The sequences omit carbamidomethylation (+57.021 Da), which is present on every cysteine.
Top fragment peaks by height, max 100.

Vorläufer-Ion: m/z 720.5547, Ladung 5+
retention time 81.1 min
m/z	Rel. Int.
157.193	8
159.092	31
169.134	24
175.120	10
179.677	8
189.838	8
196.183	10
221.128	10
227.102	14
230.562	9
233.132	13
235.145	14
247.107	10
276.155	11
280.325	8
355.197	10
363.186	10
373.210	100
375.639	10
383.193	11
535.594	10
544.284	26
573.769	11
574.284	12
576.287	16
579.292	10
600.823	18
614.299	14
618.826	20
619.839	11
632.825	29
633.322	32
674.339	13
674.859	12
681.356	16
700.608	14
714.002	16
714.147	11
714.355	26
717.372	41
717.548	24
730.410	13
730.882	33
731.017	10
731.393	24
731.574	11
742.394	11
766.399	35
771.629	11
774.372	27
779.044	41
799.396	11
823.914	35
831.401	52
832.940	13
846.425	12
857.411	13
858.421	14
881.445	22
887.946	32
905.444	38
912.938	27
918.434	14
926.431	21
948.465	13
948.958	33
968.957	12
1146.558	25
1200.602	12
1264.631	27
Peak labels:
276.155,y2 +EK
373.210,y3 +P
717.372,y7
846.425,y8 +E
1146.558,y10 +HY
573.769,y10^2
774.372,y13^2 +CIK
831.401,y14^2 +N
912.938,y15^2 +Y
779.044,y20^3
614.299,b5
742.394,b6 +K
905.444,b7 +Y
576.287,b9^2 +VM[+15.9949]
1264.631,b10 +L
632.825,b10^2
681.356,b11^2 +P
730.882,b12^2 +V
766.399,b13^2 +A
823.914,b14^2 +D
887.946,b15^2 +Q
918.434,b22^3
355.197,y3-H2O
363.186,b6-NH3^2
221.128,a2
227.102,internal PE
383.193,internal PVAD
633.322,b10^2 iso1
Sequence: FTDHLKYVM[+15.9949]LPVADQYNCIKHYEGSTVPEK - confident, 99%
Monoisotopic mass: 3597.7272 Da
Share of listed intensity explained: 54%
Cleavages seen: 17 of 29

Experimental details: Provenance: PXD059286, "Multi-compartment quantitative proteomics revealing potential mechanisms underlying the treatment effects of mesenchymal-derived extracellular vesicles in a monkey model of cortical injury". Organism of origin: Macaca mulatta. Sample conditions: material: depleted plasma; health: cortical injury of primary motor cortex; time: 14 days after injury (before second infusion). Digestion was done with trypsin. Setup: Orbitrap Fusion Lumos, HCD.